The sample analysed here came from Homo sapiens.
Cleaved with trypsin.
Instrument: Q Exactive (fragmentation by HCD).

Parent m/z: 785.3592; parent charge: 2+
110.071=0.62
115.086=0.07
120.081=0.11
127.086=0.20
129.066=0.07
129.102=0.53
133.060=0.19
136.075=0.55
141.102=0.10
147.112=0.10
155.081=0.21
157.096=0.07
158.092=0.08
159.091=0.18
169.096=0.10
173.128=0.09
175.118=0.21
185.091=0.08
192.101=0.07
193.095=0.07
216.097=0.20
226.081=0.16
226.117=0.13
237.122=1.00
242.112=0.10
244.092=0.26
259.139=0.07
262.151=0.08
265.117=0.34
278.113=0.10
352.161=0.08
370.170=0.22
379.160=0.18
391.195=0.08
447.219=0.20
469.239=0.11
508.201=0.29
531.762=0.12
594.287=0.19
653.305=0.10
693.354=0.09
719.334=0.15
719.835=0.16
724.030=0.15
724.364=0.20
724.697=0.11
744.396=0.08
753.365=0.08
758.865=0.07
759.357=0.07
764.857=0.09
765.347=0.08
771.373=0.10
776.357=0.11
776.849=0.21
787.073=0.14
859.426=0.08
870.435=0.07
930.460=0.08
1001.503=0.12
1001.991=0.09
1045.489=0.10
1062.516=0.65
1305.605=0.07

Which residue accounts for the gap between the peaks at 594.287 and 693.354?
The separation is 99.067, consistent with valine (V) at residue mass 99.068.

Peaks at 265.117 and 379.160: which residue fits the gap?
With a residue mass of 114.043, asparagine (N) matches the gap of 114.043.

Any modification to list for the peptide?
No, none.

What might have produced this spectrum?
TYNEPGSQVFKDAN (0.99)

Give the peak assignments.
120.081 → F immonium
127.086 → internal PG-CO
133.060 → y1
136.075 → Y immonium
155.081 → internal PG
216.097 → internal SQ
226.081 → internal NE-H2O
237.122 → a2
242.112 → internal PGS
244.092 → internal NE
265.117 → b2
278.113 → internal YN
370.170 → internal PGSQ
379.160 → b3
391.195 → internal FKD
447.219 → y4
469.239 → internal PGSQV
508.201 → b4
531.762 → y10²⁺
594.287 → y5
653.305 → y12²⁺
693.354 → y6
719.334 → b13²⁺
719.835 → b13²⁺ isotope
776.357 → p-H2O²⁺
776.849 → p-NH3²⁺
1045.489 → y10-NH3
1062.516 → y10
1305.605 → y12